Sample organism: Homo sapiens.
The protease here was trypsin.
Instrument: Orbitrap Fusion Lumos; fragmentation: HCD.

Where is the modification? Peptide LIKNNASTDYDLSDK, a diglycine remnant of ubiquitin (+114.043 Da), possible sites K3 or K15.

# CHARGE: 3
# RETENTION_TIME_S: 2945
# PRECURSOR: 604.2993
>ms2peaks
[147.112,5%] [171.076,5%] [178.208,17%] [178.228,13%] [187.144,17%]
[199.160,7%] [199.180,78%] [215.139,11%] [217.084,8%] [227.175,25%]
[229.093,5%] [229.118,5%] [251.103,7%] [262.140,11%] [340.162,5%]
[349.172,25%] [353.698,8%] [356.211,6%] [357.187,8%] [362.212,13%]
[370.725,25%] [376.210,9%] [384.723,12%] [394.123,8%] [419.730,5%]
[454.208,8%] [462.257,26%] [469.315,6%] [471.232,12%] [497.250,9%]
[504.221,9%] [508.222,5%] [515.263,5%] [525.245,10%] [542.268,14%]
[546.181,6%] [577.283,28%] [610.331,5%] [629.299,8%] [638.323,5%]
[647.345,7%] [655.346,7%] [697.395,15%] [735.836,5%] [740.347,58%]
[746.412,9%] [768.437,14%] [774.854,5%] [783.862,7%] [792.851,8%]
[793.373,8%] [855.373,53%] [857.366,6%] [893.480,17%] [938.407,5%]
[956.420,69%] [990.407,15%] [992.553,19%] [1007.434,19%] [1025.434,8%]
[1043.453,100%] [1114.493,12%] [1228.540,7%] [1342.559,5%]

It is on K3, making the peptide LIK[GG]NNASTDYDLSDK. A fit to y6 at 740.347, y8 at 956.420 and y9 at 1043.453 is obtained with K3 and not with K15.

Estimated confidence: 99%
What each peak is:
m/z 147.112: y1
m/z 199.180: a2
m/z 217.084: int(TD)
m/z 227.175: b2
m/z 229.093: int(NN)
m/z 229.118: int(DL)
m/z 262.140: y2
m/z 349.172: y3
m/z 357.187: int(K[GG]N)
m/z 376.210: b6-NH3++
m/z 384.723: b6++
m/z 394.123: int(DYD)
m/z 419.730: b7-NH3++
m/z 462.257: y4
m/z 469.315: b3
m/z 471.232: int(K[GG]NN)
m/z 542.268: int(K[GG]NNA)
m/z 577.283: y5
m/z 697.395: b5
m/z 740.347: y6
m/z 768.437: b6
m/z 783.862: y13-H2O++
m/z 855.373: y7
m/z 938.407: y8-H2O
m/z 956.420: y8
m/z 1025.434: y9-H2O
m/z 1043.453: y9
m/z 1114.493: y10
m/z 1228.540: y11